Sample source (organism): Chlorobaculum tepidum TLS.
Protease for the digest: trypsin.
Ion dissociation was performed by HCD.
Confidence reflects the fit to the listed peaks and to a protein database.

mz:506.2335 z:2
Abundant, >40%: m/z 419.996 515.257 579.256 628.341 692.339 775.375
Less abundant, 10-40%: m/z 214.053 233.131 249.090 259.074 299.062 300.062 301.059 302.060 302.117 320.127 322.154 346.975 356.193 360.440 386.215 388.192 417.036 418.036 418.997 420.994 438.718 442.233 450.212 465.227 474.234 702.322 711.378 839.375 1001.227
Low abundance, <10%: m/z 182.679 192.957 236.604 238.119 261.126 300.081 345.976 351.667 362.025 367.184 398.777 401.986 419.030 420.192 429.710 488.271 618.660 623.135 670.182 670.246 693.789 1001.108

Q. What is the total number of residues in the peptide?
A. It contains 8 residues.

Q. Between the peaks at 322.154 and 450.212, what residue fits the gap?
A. The separation is 128.058, consistent with glutamine (Q) at residue mass 128.059.

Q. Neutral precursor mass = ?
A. Neutral mass = 2 × (m/z − 1.00728) = 1010.452 Da.

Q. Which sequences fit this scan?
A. ATM(+15.99)IEQM(+15.99)R (secure)

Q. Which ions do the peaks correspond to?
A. 302.117 b(3)-H2O, 320.127 b(3), 322.154 y(2), 386.215 y(3)-CH4SO, 388.192 y(6)-CH4SO²⁺, 420.192 y(6)²⁺, 450.212 y(3), 474.234 p-CH4SO²⁺, 515.257 y(4)-CH4SO, 579.256 y(4), 628.341 y(5)-CH4SO, 692.339 y(5), 775.375 y(6)-CH4SO, 839.375 y(6)